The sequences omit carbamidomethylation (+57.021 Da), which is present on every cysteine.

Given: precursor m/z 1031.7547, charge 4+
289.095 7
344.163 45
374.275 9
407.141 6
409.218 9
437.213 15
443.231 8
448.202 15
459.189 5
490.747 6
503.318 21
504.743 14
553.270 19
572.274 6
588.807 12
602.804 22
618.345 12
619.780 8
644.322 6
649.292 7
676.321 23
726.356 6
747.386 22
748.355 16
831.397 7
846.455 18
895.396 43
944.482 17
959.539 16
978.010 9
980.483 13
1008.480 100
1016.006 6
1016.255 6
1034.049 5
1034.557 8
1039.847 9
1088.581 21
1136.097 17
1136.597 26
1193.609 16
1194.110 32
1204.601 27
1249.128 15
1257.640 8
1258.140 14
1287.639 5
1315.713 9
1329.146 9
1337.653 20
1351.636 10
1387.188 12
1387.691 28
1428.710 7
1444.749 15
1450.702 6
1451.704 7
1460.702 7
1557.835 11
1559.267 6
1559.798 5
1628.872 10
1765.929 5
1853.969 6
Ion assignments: 374.275 is y3 +KVK, 503.318 is y4 +E, 618.345 is y5 +D, 747.386 is y6 +E, 846.455 is y7 +V, 959.539 is y8 +L, 1088.581 is y9 +E, 1315.713 is y11 +NI, 1444.749 is y12 +E, 1557.835 is y13 +I, 1628.872 is y14 +A, 1765.929 is y15 +H, 1034.049 is y18²⁺ +ITS, 1136.097 is y20²⁺ +GF, 1193.609 is y21²⁺ +D, 1257.640 is y22²⁺ +Q, 1337.653 is y23²⁺ +C, 1387.188 is y24²⁺ +V, 1460.702 is y25²⁺ +M(+15.99), 437.213 is b4, 649.292 is b6 +PD, 748.355 is b7 +V, 895.396 is b8 +M(+15.99), 448.202 is b8²⁺, 1008.480 is b9 +L, 504.743 is b9²⁺, 553.270 is b10²⁺ +P, 1204.601 is b11 +V, 602.804 is b11²⁺, 1351.636 is b12 +M(+15.99), 676.321 is b12²⁺, 1450.702 is b13 +V, 1249.128 is y22-NH3²⁺, 1329.146 is y23-NH3²⁺, 1428.710 is y25-CH4SO²⁺, 1451.704 is y25-H2O²⁺, 831.397 is b8-CH4SO, 944.482 is b9-CH4SO, 1287.639 is b12-CH4SO, 409.218 is a4, 980.483 is a9, 289.095 is int(CQ), 344.163 is int(PVM(+15.99)), 407.141 is int(M(+15.99)VC), 443.231 is int(PVM(+15.99)V), 459.189 is int(PDVM(+15.99)), 572.274 is int(PDVM(+15.99)L), 1034.557 is y18²⁺ iso1, 1136.597 is y20²⁺ iso1, 1194.110 is y21²⁺ iso1, 1258.140 is y22²⁺ iso1, 1387.691 is y24²⁺ iso1
Hits:
1) IGEHPDVM(+15.99)LPVM(+15.99)VCQDGFITSHAIENIELVEDEKVK | 0.99
Molecular formula: C179H287N45O60S3; Calculated monoisotopic mass: 4122.9952 Da; Precursor mass error: -1.3 ppm; Bond coverage: 25 of 35; From protein: Pyruvate flavodoxin/ferredoxin oxidoreductase domain protein (Cthe_2392, A3DI15); Position in protein: 153-188; Species: Acetivibrio thermocellus; Residues whose order the peaks leave open: I1-H4, P5-D6, G17-F18, I19-S21, N26-I27, K34-K36

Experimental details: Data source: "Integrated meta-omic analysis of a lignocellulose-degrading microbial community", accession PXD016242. enzyme=trypsin. Measured on Q Exactive (HCD).